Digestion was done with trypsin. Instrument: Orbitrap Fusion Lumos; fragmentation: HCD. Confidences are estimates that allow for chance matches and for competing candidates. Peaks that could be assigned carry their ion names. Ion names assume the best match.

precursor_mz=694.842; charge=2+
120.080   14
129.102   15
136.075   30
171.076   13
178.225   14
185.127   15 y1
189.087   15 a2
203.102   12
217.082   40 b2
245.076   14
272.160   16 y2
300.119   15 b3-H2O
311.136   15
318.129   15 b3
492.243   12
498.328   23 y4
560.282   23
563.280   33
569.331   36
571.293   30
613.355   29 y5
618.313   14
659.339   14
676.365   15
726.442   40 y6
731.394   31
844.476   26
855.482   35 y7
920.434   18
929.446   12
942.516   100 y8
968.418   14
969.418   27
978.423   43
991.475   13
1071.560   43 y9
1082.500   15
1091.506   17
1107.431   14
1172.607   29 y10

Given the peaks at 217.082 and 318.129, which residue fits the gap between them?
Subtraction gives 101.047, which matches the residue mass of threonine (T) (101.048).

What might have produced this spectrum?
- TDTESELDLISR(+10) (confidence 99%)

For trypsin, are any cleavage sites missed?
Missed cleavages: none.

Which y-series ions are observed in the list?
y1, y2, y4, y5, y6, y7, y8, y9 and y10.

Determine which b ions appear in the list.
b2 and b3.